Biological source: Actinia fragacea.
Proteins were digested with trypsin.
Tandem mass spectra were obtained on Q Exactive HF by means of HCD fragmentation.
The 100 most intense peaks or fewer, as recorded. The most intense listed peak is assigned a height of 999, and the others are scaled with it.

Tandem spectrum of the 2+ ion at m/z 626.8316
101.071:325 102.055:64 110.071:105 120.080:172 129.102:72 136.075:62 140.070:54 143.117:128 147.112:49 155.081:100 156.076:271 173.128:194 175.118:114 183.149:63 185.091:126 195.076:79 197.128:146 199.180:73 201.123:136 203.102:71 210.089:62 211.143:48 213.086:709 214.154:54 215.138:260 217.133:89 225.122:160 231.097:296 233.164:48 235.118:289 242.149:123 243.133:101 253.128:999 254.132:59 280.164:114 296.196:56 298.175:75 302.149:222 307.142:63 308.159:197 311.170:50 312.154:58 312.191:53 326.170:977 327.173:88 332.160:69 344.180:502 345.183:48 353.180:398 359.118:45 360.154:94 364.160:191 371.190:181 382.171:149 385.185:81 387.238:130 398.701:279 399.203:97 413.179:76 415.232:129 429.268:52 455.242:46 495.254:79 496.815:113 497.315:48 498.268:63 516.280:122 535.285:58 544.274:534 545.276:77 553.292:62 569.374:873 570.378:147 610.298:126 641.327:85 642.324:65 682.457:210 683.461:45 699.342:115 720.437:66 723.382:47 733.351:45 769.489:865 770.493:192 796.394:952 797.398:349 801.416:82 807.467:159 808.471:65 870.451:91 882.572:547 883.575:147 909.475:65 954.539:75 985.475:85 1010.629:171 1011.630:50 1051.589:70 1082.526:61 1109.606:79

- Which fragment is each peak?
  a1 (102.055), imm H (110.071), imm F (120.080), y1 (156.076), a2 (203.102), b2-H2O (213.086), b2 (231.097), y2-H2O (235.118), y2 (253.128), y2 13C (254.132), PGF internal (302.149), b3-H2O (326.170), b3-H2O 13C (327.173), b3 (344.180), b3 13C (345.183), y3-H2O (364.160), y3 (382.171), y7++ (398.701), y7++ 13C (399.203), LPGF internal (415.232), y8++ (455.242), y4 (495.254), PGFIE internal (544.274), PGFIE internal 13C (545.276), PGFIEP internal (641.327), y6 (699.342), y7 (796.394), y7 13C (797.398), y8 (909.475)

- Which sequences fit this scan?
  ETLLPGFIEPH (99%)

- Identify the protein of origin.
  Uncharacterized protein LOC116298816 (LOC116298816, A0A6P8I5M8, Actinia tenebrosa), residues 85 to 95 (shared; other genes: 1).

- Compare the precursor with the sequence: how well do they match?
  theoretical_mz=626.8322; error=-1.0 ppm.

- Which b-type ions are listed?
  b2 and b3.